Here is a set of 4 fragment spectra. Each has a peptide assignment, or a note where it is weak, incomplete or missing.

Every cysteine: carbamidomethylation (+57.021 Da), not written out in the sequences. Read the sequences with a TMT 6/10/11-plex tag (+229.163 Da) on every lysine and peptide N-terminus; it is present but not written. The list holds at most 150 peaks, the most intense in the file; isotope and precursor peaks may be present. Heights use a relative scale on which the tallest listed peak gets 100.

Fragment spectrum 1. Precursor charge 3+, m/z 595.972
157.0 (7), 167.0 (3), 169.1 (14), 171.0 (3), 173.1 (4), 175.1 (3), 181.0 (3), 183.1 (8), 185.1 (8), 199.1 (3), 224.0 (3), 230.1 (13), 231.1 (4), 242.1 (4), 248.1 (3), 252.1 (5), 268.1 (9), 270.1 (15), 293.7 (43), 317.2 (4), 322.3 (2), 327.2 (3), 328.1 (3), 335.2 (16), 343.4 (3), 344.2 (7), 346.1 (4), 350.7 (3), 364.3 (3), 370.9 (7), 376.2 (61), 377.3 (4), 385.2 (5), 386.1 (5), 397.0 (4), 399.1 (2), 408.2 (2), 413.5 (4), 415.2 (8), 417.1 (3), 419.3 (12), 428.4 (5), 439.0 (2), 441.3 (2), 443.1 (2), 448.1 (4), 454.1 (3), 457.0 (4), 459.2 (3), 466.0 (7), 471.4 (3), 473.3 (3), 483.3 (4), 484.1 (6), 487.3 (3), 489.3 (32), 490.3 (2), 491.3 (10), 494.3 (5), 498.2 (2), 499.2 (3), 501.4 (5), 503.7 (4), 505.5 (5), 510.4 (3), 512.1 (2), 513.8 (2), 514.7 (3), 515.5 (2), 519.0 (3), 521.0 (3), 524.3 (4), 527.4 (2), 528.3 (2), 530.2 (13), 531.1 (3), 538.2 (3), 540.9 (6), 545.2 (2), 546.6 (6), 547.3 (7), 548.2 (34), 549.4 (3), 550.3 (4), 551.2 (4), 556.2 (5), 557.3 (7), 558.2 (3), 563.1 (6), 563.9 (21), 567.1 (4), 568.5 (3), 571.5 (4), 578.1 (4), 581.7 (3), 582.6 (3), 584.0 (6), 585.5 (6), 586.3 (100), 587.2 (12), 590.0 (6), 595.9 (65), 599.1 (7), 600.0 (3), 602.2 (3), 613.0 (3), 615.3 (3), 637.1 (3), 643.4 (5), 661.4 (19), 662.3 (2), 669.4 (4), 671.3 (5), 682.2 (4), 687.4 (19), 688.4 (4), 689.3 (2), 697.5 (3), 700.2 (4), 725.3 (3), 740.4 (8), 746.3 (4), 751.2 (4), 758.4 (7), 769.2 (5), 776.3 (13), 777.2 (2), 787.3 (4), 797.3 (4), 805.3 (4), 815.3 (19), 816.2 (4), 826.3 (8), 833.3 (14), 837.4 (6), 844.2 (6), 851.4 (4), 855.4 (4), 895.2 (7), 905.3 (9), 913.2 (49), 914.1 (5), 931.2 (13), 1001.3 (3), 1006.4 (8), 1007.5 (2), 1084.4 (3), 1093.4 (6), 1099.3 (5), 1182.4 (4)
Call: SS(+79.97)DTSGSPATPLK, probability 0.85 / S(+79.97)SDTSGSPATPLK, probability 0.15
The peaks do not settle the modification site.
Assignments, taking the likeliest candidate:
y3++: 293.7
b1: 317.2
y1: 376.2
y1 M+1: 377.3
y6-H2O++: 419.3
b2: 484.1
y2: 489.3
y2 M+1: 490.3
y8-H2O++: 491.3
y3: 586.3
y3 M+1: 587.2
b3: 599.1
b3 M+1: 600.0
y4: 687.4
y4 M+1: 688.4
b4: 700.2
b6-H3PO4: 746.3
y5: 758.4
b5: 787.3
b7-H3PO4: 833.3
b6: 844.2
y6: 855.4
b7: 931.2
b9: 1099.3

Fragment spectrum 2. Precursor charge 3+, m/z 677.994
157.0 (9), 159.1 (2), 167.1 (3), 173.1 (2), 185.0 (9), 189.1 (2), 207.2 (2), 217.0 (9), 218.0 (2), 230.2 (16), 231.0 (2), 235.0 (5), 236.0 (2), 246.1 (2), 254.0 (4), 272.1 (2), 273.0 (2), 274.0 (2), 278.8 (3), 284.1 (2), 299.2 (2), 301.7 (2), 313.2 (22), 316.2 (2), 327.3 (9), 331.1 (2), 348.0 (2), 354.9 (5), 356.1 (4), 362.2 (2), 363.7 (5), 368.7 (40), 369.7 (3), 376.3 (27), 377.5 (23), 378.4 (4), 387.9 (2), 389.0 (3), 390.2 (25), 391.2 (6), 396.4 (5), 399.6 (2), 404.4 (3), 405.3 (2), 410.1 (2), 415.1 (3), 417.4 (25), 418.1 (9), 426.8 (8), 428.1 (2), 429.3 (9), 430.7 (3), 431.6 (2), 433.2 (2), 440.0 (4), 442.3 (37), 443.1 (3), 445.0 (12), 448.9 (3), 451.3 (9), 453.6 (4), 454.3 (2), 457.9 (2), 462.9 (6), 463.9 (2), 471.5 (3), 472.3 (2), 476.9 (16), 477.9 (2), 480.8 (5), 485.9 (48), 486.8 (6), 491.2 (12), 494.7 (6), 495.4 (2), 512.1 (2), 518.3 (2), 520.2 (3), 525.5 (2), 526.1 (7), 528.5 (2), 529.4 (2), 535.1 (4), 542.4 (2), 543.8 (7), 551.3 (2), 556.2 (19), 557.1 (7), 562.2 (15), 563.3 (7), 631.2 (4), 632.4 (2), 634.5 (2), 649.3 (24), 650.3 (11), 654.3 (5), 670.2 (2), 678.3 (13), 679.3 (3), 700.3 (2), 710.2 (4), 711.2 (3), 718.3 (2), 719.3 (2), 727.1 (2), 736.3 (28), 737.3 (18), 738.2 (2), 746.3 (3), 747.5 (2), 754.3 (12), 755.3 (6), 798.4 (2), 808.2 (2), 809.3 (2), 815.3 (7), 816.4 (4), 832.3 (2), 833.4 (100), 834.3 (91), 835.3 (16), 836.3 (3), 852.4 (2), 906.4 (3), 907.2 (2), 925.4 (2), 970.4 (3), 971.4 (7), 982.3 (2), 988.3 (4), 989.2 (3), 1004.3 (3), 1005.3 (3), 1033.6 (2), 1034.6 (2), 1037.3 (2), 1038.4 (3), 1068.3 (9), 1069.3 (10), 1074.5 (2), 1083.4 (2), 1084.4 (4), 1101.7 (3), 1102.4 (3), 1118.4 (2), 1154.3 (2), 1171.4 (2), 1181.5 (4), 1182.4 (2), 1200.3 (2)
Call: CPS(+79.97)PTM(+15.99)SLPSSWK, probability 0.98
Assignments:
a1: 362.2
y4++: 368.7
y1: 376.3
b1: 390.2
b1 M+1: 391.2
y5++: 417.4
b6-H3PO4++: 451.3
b6-H2O++: 491.2
b7-H3PO4++: 494.7
b3-H3PO4: 556.2
b3-H3PO4 M+1: 557.1
y2: 562.2
y2 M+1: 563.3
y3: 649.3
y3 M+1: 650.3
b3: 654.3
y4-NH3: 719.3
y4: 736.3
b5-H3PO4: 754.3
b5-H3PO4 M+1: 755.3
y5: 833.4
b8-H2O: 1181.5
b8-H2O M+1: 1182.4

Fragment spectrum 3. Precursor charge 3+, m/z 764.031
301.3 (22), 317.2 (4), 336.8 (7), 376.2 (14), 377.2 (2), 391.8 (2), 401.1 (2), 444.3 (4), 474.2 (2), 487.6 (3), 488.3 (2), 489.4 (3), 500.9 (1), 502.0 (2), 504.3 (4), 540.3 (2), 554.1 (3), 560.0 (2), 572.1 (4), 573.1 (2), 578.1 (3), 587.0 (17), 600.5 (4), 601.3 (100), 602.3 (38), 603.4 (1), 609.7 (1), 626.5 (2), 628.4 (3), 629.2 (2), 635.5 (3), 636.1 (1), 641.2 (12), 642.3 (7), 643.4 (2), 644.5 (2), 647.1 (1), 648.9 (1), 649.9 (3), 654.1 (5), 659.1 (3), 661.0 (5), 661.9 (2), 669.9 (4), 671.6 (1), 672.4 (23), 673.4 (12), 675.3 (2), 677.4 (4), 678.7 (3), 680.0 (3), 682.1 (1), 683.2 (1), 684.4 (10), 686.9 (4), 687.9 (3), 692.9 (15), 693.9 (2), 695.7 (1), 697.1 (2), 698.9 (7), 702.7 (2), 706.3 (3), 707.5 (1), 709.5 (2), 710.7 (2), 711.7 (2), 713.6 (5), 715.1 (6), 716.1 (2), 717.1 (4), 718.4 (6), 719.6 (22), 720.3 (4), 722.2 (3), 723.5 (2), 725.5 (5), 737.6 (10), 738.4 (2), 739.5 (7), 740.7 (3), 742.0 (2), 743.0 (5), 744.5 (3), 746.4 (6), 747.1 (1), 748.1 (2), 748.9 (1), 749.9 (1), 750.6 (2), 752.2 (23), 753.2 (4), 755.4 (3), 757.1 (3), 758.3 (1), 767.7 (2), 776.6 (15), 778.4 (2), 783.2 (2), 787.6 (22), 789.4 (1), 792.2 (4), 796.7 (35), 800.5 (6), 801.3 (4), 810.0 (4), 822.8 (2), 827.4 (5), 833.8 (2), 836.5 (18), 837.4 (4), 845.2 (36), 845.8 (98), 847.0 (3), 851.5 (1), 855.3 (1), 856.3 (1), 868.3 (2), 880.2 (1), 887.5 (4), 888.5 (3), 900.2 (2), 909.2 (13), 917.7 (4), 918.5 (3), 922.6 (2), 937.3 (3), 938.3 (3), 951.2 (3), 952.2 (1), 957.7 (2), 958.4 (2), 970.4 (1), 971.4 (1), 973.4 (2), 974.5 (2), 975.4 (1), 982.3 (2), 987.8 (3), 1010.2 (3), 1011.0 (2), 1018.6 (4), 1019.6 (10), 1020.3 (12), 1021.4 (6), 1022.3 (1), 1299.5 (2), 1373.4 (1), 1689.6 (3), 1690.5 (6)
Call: SPGS(+79.97)TPTT(+79.97)PTSSQAPQK, probability 0.50 / SPGST(+79.97)PTT(+79.97)PTSSQAPQK, probability 0.25 / S(+79.97)PGSTPTT(+79.97)PTSSQAPQK, probability 0.10
The peaks do not settle the modification site.
Assignments, taking the likeliest candidate:
y3++: 301.3
b1: 317.2
y1: 376.2
y1 M+1: 377.2
y2: 504.3
y9++: 587.0
y3: 601.3
y3 M+1: 602.3
y10-H3PO4++: 628.4
b5-H3PO4: 641.2
y4: 672.4
y4 M+1: 673.4
y10++: 677.4
y12++: 776.6
b14-H3PO4++: 796.7
y5: 800.5
b14-H2O++ or b6: 836.5
b14++: 845.8
y6: 887.5
y6 M+1: 888.5
b16-H3PO4++ or a7: 909.2
b7: 937.3
b8-H3PO4: 1020.3
b8-H3PO4 M+1: 1021.4
b14: 1689.6

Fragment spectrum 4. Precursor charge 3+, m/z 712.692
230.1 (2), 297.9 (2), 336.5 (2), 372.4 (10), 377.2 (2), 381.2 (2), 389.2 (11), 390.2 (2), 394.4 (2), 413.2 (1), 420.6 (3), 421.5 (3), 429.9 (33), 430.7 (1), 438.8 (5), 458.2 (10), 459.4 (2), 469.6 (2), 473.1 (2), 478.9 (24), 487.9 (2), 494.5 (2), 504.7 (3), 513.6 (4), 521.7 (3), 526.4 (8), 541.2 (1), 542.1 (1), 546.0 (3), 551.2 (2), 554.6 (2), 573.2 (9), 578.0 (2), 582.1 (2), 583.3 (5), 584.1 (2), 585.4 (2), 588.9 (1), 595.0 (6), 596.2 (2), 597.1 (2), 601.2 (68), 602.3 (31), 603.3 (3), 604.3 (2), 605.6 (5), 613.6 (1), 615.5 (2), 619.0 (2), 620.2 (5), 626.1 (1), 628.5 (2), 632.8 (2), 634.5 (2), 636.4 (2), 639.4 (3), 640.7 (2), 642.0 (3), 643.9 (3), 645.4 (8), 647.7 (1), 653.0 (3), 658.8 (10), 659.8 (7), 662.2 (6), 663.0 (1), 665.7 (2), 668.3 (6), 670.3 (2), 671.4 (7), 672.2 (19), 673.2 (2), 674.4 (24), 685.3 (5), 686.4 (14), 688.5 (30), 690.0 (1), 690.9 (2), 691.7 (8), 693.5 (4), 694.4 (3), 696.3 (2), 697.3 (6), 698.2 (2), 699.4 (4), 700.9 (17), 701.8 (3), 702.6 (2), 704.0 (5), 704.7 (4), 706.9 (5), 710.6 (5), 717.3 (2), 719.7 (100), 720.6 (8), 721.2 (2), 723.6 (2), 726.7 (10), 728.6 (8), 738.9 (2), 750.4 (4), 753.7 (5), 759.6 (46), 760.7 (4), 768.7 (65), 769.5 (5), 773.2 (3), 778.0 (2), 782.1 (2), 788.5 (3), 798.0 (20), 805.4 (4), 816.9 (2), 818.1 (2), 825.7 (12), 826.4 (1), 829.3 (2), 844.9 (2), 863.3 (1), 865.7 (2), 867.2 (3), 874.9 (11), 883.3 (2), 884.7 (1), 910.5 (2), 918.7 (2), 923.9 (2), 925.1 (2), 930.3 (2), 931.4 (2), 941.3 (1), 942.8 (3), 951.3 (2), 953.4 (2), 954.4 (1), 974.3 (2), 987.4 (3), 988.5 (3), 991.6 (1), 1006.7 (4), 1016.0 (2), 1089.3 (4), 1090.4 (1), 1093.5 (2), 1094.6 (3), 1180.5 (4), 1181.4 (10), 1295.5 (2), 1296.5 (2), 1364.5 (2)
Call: SKS(+79.97)DSYTLDPDTLR, probability 0.65 / S(+79.97)KSDSYTLDPDTLR, probability 0.30
The peaks do not settle the modification site.
Assignments, taking the likeliest candidate:
b3-H3PO4++: 372.4
y3: 389.2
y3 M+1: 390.2
b4-H3PO4++: 429.9
b4++: 478.9
y5-H2O: 583.3
y5-H2O M+1: 584.1
y5: 601.2
y5 M+1: 602.3
b2: 674.4
b9-H3PO4++: 719.7
b9-H2O++: 759.6
b9++: 768.7
b11-H3PO4++: 825.7
y7: 829.3
b11++: 874.9
b12++: 925.1
y8: 930.3
y10: 1180.5
y11: 1295.5
y11 M+1: 1296.5

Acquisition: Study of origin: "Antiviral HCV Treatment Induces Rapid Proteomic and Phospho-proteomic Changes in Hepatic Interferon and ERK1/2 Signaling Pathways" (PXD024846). Sample source (organism): Homo sapiens. Lysates reduced, alkylated, methanol/chloroform precipitated, LysC/trypsin digested, TMT10plex labelled, pooled; Fe-NTA phosphopeptide enrichment; nanoLC C18 Orbitrap, SPS-MS3 (HCD) and a second HCD-MS2 ion-trap analysis. The instrument was Orbitrap Fusion. The fragment scans are low resolution (about ±0.5 m/z).